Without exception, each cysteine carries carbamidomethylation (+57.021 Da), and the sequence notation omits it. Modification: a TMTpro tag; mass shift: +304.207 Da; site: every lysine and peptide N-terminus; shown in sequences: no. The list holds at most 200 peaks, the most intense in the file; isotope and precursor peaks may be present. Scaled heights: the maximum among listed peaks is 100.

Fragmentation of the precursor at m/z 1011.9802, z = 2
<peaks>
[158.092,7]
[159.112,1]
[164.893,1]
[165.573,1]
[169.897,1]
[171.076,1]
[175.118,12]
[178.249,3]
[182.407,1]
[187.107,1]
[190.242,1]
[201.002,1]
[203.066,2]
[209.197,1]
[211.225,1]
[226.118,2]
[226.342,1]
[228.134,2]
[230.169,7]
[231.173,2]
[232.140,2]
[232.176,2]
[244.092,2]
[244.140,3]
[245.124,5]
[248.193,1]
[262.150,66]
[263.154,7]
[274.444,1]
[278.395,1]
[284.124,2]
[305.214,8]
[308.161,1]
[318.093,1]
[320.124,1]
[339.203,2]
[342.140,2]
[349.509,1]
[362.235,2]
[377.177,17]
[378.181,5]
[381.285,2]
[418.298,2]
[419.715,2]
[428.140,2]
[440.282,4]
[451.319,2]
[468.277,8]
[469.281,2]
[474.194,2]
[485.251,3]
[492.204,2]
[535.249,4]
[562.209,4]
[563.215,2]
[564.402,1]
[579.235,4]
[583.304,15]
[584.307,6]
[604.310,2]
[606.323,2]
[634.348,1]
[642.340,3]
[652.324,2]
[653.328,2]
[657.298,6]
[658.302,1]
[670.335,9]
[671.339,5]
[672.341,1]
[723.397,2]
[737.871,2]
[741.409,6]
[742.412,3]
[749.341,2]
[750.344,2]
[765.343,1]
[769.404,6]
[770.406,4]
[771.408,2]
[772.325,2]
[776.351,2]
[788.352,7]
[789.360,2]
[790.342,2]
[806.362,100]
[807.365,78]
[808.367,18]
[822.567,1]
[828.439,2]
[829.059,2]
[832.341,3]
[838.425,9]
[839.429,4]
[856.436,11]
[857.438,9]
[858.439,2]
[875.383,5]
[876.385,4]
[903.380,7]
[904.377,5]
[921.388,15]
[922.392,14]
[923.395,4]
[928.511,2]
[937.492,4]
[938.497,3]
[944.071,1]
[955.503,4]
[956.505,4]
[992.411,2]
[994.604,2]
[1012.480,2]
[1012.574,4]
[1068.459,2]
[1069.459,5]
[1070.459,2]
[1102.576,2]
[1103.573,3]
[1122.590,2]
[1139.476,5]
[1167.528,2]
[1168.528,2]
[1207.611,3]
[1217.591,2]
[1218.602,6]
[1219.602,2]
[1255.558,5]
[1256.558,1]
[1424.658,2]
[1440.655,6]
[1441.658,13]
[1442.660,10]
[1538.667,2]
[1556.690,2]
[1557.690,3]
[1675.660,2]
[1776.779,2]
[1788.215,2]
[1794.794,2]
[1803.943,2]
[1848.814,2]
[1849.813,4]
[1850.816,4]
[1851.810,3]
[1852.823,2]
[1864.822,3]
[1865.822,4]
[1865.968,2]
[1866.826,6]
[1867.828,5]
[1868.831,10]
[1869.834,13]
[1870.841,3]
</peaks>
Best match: YDSVSVFN[+0.9840]GAVSDDSR
Chance of being right: 99%
Alternatives: n/a
Intensity explained: 69%; Backbone bonds with an ion: 14 of 15; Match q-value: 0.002; Protein: Procollagen C-endopeptidase enhancer 1 (PCOLCE, Q15113); Neutral mass: 2021.946 Da; Order not shown by the fragments: A10-V11
Identified fragments: y1 at 175.118, y2 at 262.150, y3 at 377.177, y4 at 492.204, y5 at 579.235, y7 at 749.341, y8 at 806.362, y9 at 921.388, y10 at 1068.459, y11 at 1167.528, y14 at 1440.655, b1 at 468.277, b2 at 583.304, b3 at 670.335, b4 at 769.404, b5 at 856.436, b6 at 955.503, b7 at 1102.576, b8 at 1217.591, y1-NH3 at 158.092, y2-H2O at 244.140, y2-NH3 at 245.124, y4-H2O at 474.194, y5-NH3 at 562.209, y8-H2O at 788.352, y9-H2O at 903.380, y15-NH3 at 1538.667, b3-H2O at 652.324, b5-H2O at 838.425, b6-H2O at 937.492, a1 at 440.282, a3 at 642.340, a4 at 741.409, a5 at 828.439, internal SV-CO at 159.112, internal SV at 187.107, internal DS at 203.066, internal GAV at 228.134, internal N[+0.9840]GA at 244.092, internal SDD at 318.093, internal FN[+0.9840]G at 320.124, tag ion at 305.214, y2 M+1 at 263.154, y3 M+1 at 378.181, b1 M+1 at 469.281, y5-NH3 M+1 at 563.215, b2 M+1 at 584.307, b3-H2O M+1 at 653.328, b3 M+1 at 671.339, b3 M+2 at 672.341, a4 M+1 at 742.412, y7 M+1 at 750.344, b4 M+1 at 770.406, b4 M+2 at 771.408, y8-H2O M+1 at 789.360, y8 M+1 at 807.365, y8 M+2 at 808.367, b5-H2O M+1 at 839.429, b5 M+1 at 857.438, b5 M+2 at 858.439, y9-H2O M+1 at 904.377, y9 M+1 at 922.392, y9 M+2 at 923.395, b6-H2O M+1 at 938.497, b6 M+1 at 956.505, y11 M+1 at 1168.528

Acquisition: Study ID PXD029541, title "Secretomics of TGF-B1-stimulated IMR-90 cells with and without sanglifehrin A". Organism of origin: Homo sapiens. Experimental condition: strain: IMR-90; material: lung fibroblast culture supernatant (secretome); method: TMT multiplexed, Orbitrap Fusion Lumos; extract: tryptic peptides. The peptides come from proteins digested with trypsin.